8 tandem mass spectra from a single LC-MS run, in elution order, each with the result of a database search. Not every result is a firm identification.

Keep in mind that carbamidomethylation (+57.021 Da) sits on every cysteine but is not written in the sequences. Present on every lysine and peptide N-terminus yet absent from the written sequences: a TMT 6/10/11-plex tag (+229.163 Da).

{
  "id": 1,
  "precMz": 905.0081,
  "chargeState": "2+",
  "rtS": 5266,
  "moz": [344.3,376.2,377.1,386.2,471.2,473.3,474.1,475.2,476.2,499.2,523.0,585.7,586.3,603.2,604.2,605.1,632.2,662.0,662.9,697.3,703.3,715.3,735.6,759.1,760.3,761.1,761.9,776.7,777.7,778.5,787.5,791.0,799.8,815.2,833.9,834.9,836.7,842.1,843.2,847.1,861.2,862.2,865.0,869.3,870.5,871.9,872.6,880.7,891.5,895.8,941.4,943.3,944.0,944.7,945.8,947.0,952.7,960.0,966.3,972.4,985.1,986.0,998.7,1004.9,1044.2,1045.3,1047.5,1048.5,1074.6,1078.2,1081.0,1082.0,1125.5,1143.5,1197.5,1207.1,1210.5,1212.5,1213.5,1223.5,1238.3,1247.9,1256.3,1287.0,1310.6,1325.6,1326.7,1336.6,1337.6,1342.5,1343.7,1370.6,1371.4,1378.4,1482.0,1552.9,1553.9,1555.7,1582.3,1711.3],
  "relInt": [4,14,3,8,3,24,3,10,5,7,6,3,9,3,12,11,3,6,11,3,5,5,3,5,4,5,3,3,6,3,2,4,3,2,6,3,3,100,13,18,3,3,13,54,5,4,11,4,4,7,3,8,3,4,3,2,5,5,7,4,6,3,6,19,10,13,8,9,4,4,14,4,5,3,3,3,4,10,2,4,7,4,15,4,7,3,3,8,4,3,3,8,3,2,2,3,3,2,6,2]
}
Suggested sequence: RIPYT[+79.9663]PGEIPK [almost certain]
Fragment annotation:
m/z 376.2: y1
m/z 473.3: y2
m/z 586.3: y3
m/z 715.3: y4
m/z 869.3: y6
m/z 1310.6: y9
m/z 386.2: b1
m/z 499.2: b2
m/z 1223.5: b8
m/z 1336.6: b9
m/z 1212.5: y9-H3PO4
m/z 1325.6: y10-H3PO4
m/z 1125.5: b8-H3PO4
m/z 377.1: y1 isotope
m/z 474.1: y2 isotope
m/z 870.5: y6 isotope
m/z 1337.6: b9 isotope

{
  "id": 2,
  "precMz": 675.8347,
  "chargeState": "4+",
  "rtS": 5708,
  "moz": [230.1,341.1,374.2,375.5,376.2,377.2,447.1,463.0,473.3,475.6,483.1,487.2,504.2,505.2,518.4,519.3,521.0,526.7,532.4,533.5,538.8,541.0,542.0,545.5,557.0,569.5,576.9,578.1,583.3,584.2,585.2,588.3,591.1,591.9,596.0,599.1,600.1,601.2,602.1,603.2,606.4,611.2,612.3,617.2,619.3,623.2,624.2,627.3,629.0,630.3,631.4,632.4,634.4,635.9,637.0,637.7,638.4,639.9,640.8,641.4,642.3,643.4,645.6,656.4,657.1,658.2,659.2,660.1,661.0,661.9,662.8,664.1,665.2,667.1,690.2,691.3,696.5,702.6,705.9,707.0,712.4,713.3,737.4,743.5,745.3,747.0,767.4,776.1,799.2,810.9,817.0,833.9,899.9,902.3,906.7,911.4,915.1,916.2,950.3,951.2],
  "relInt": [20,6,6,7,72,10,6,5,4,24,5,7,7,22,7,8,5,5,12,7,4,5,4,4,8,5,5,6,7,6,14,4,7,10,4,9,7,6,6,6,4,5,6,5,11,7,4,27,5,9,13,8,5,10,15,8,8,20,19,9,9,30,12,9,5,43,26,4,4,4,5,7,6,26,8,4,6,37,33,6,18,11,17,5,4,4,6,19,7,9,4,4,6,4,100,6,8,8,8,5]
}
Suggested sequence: GSPGALSS[+79.9663]DSELPENPYSQVK [about even] or GSPGALSSDS[+79.9663]ELPENPYSQVK [less likely] or GSPGALS[+79.9663]SDSELPENPYSQVK [less likely]
Fragment annotation under the best match:
m/z 376.2: y1
m/z 702.6: y10++
m/z 810.9: y12++
m/z 374.2: b2
m/z 712.4: b6
m/z 705.9: b12++
m/z 377.2: y1 isotope

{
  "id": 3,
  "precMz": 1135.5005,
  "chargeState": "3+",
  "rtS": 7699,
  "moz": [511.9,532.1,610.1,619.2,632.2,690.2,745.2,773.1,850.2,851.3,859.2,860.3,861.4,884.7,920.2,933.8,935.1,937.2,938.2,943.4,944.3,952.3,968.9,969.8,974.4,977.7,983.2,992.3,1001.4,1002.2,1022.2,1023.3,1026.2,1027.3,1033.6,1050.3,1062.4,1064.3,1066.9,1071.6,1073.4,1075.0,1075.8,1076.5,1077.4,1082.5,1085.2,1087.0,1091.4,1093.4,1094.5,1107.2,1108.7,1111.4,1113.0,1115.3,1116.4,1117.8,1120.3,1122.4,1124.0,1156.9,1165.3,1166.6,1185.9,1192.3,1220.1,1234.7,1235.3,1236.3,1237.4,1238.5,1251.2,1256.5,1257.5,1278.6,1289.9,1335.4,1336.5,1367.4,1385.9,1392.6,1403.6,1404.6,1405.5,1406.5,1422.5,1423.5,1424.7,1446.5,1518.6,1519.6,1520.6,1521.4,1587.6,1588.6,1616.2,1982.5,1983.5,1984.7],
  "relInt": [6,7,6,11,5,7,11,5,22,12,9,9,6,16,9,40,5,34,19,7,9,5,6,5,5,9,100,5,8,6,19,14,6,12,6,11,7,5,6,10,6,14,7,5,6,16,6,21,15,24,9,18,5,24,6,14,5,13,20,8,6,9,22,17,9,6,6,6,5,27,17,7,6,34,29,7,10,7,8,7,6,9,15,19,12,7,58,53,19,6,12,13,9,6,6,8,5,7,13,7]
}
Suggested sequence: GCGQINYAYFDS[+79.9663]PTVSVADLSCASDQNR [highly likely] or GCGQINYAYFDSPT[+79.9663]VSVADLSCASDQNR [less likely]
Fragment annotation under the best match:
m/z 532.1: y4
m/z 619.2: y5
m/z 690.2: y6
m/z 850.2: y7
m/z 937.2: y8
m/z 1050.3: y9
m/z 1165.3: y10
m/z 1236.3: y11
m/z 1335.4: y12
m/z 1422.5: y13
m/z 944.3: y17++
m/z 1001.4: y18++
m/z 1075.0: y19++
m/z 1156.9: y20++
m/z 632.2: b4
m/z 745.2: b5
m/z 859.2: b6
m/z 1093.4: b8
m/z 1256.5: b9
m/z 1403.6: b10
m/z 1518.6: b11
m/z 1120.3: b18++
m/z 1234.7: b20++
m/z 920.2: y8-NH3
m/z 1404.6: y13-H2O
m/z 952.3: y18-H3PO4++
m/z 1587.6: b12-H3PO4
m/z 983.2: b15-H2O++
m/z 1071.6: b18-H3PO4++
m/z 1111.4: b18-H2O++
m/z 1185.9: b20-H3PO4++
m/z 933.8: b14-H2O++ or b14-NH3++
m/z 851.3: y7 isotope
m/z 938.2: y8 isotope
m/z 1094.5: b8 isotope
m/z 1237.4: y11 isotope
m/z 1257.5: b9 isotope
m/z 1423.5: y13 isotope
m/z 1519.6: b11 isotope
m/z 1588.6: b12-H3PO4 isotope

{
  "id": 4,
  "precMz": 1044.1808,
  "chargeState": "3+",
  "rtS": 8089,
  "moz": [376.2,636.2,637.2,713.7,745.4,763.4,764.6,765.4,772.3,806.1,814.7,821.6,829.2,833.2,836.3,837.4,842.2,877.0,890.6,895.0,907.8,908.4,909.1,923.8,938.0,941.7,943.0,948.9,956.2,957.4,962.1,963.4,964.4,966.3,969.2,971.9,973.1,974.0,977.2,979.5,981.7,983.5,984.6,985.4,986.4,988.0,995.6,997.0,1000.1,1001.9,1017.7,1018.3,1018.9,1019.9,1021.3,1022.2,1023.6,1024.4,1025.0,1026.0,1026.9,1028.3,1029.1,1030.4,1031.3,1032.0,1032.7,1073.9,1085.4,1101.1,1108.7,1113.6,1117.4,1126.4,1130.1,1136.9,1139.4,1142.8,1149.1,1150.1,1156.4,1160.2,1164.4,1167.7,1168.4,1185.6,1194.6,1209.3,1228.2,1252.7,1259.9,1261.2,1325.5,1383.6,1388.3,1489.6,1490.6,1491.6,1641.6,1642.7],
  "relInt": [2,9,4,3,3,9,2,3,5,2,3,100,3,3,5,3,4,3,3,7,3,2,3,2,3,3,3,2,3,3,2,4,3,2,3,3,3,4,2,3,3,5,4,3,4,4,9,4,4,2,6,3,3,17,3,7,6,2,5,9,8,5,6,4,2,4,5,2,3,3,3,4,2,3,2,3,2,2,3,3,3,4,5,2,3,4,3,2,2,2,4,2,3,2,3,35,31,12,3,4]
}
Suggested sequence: NQEIQQGEDAFPPSS[+79.9663]PLFAEPYK [more likely than not] or NQEIQQGEDAFPPS[+79.9663]SPLFAEPYK [less likely]
Fragment annotation under the best match:
m/z 376.2: y1
m/z 636.2: y3
m/z 765.4: y4
m/z 836.3: y5
m/z 983.5: y6
m/z 1641.6: y12
m/z 821.6: y12++
m/z 895.0: y13++
m/z 988.0: y15++
m/z 1156.4: b8
m/z 1489.6: b11
m/z 1026.0: b17-H3PO4++
m/z 637.2: y3 isotope
m/z 837.4: y5 isotope
m/z 984.6: y6 isotope
m/z 1490.6: b11 isotope
m/z 1642.7: y12 isotope

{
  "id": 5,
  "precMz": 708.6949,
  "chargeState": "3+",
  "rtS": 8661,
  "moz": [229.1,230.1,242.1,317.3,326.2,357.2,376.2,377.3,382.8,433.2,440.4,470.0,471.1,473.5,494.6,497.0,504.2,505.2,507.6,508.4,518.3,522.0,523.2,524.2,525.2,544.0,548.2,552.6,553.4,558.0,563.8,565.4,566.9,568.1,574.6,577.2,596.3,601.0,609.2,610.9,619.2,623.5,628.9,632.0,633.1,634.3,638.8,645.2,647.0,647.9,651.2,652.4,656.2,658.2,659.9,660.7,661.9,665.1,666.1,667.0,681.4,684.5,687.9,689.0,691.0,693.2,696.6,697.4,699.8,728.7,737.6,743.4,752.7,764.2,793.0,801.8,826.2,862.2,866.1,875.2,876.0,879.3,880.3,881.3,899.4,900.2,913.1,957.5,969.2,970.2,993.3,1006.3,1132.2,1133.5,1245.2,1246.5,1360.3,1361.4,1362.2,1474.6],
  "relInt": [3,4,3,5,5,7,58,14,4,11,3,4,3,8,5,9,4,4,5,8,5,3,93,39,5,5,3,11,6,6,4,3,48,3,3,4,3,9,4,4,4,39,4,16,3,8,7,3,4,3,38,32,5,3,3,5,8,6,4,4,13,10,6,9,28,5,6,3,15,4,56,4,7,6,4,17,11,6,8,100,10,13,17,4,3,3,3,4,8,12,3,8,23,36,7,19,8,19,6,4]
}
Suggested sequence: LAS[+79.9663]TDDGYIDLQFK [more likely than not] or LAST[+79.9663]DDGYIDLQFK [less likely]
Fragment annotation under the best match:
m/z 376.2: y1
m/z 523.2: y2
m/z 651.2: y3
m/z 879.3: y5
m/z 497.0: y6++
m/z 969.2: b7
m/z 1132.2: b8
m/z 566.9: b8++
m/z 623.5: b9++
m/z 1360.3: b10
m/z 737.6: b11++
m/z 801.8: b12++
m/z 875.2: b13++
m/z 505.2: y2-H2O
m/z 634.3: y3-NH3
m/z 632.0: b10-H3PO4++
m/z 826.2: b13-H3PO4++
m/z 377.3: y1 isotope
m/z 524.2: y2 isotope

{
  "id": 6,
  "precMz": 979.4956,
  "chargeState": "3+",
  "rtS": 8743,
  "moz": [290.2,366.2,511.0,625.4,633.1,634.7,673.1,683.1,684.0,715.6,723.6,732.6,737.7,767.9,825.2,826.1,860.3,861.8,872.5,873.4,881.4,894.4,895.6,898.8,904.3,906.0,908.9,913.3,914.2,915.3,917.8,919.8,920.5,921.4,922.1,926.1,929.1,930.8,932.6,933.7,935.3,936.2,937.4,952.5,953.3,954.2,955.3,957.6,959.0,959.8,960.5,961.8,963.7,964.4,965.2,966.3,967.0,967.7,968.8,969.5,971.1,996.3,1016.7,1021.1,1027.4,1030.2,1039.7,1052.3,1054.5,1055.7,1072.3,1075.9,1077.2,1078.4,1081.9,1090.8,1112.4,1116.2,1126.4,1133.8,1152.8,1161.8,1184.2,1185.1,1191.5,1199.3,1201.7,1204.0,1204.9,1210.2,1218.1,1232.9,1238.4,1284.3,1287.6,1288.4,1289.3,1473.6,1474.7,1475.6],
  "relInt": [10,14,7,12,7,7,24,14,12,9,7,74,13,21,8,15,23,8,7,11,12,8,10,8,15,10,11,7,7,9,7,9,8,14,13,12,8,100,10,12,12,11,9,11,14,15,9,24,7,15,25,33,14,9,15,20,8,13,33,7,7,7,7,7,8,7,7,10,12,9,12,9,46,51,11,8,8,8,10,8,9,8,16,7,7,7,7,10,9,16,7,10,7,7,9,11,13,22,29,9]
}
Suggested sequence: AAEQM[+15.9949]STLPIDAPS[+79.9663]PLENLEQK [highly likely]
Fragment annotation:
m/z 633.1: y3
m/z 860.3: y5
m/z 1199.3: y8
m/z 732.6: y10++
m/z 767.9: y11++
m/z 825.2: y12++
m/z 930.8: y14++
m/z 1077.2: b8
m/z 1287.6: b10
m/z 1473.6: b12
m/z 737.7: b12++
m/z 917.8: b15++
m/z 634.7: y9-H3PO4++
m/z 908.9: b15-H2O++

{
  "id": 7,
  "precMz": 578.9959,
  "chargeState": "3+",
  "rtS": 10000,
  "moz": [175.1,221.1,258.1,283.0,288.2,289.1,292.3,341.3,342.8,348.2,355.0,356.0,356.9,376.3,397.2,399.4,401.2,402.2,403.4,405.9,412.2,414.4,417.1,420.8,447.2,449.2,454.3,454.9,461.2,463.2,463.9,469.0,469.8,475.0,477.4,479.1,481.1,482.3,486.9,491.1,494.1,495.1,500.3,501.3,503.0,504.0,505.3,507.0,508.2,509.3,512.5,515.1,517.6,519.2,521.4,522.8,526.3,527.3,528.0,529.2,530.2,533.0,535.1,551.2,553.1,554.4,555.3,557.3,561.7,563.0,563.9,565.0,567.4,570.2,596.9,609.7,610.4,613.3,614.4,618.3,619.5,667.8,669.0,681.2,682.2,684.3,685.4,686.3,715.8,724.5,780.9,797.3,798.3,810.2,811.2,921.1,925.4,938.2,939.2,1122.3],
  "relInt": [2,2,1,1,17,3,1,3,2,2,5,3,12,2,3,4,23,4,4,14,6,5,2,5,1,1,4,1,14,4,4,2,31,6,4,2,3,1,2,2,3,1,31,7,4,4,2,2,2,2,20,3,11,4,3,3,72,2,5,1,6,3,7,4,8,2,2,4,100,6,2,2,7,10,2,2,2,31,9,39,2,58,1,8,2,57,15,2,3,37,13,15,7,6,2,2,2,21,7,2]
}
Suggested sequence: GS[+79.9663]LNEQIALVLIR [almost certain]
Fragment annotation:
m/z 175.1: y1
m/z 288.2: y2
m/z 401.2: y3
m/z 500.3: y4
m/z 613.3: y5
m/z 684.3: y6
m/z 342.8: y6++
m/z 797.3: y7
m/z 463.2: y8++
m/z 681.2: b4
m/z 810.2: b5
m/z 938.2: b6
m/z 469.8: b6++
m/z 526.3: b7++
m/z 1122.3: b8
m/z 561.7: b8++
m/z 618.3: b9++
m/z 667.8: b10++
m/z 724.5: b11++
m/z 780.9: b12++
m/z 512.5: b8-H3PO4++
m/z 461.2: b6-H2O++ or b6-NH3++
m/z 402.2: y3 isotope
m/z 501.3: y4 isotope
m/z 614.4: y5 isotope
m/z 682.2: b4 isotope
m/z 685.4: y6 isotope
m/z 798.3: y7 isotope
m/z 811.2: b5 isotope
m/z 939.2: b6 isotope

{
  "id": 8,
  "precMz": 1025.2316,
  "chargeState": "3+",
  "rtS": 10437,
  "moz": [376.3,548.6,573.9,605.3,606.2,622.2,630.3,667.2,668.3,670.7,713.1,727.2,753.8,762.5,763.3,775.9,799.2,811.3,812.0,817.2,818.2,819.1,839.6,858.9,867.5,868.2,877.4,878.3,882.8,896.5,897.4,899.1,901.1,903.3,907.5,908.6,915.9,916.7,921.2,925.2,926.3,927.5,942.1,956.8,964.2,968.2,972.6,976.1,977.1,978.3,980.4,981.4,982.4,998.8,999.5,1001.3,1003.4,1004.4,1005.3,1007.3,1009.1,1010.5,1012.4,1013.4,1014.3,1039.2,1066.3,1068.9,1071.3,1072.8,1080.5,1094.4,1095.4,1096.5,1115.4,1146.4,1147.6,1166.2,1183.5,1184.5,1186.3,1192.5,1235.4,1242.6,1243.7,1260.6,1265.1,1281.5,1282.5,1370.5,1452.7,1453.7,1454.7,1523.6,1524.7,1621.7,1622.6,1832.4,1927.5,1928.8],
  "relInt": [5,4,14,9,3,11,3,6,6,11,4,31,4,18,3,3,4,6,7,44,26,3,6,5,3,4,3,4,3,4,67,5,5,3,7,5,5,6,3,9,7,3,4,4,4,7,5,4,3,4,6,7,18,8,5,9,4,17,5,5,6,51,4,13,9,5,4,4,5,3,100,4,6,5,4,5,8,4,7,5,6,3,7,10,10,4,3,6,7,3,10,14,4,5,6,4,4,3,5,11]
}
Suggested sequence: ERPISLGIFPLPAGDGLLT[+79.9663]PDTQK [almost certain]
Fragment annotation:
m/z 376.3: y1
m/z 605.3: y3
m/z 817.2: y5
m/z 1281.5: y9
m/z 1453.7: y11
m/z 1524.7: y12
m/z 1621.7: y13
m/z 982.4: b7
m/z 1095.4: b8
m/z 1242.6: b9
m/z 622.2: b9++
m/z 670.7: b10++
m/z 1452.7: b11
m/z 897.4: b15++
m/z 980.4: y6-H2O
m/z 1013.4: y7-H3PO4
m/z 1094.4: y7-NH3
m/z 1183.5: y9-H3PO4
m/z 1523.6: y13-H3PO4
m/z 1080.5: b19-H3PO4++
m/z 1186.3: b21-H3PO4++
m/z 727.2: y11++ or b11++
m/z 762.5: y13-H3PO4++ or y12++
m/z 925.2: b16++ or b6
m/z 606.2: y3 isotope
m/z 818.2: y5 isotope
m/z 1014.3: y7-H3PO4 isotope
m/z 1096.5: b8 isotope
m/z 1184.5: y9-H3PO4 isotope
m/z 1454.7: y11 isotope
m/z 1622.6: y13 isotope

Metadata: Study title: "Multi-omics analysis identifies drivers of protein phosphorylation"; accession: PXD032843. The analysed material came from Mus musculus. Recorded for this sample: strain: Collaborative Cross strains (mixed in multiplex); material: liver; treatment: fasted 6 hours; extract: Fe-NTA phosphopeptide enrichment; multiplexed samples: male and female mice of 58 Collaborative Cross strains plus pooled reference. Digested with trypsin. Precursor fragmentation: CID. Low-resolution MS/MS; allow 0.5 m/z on fragment masses.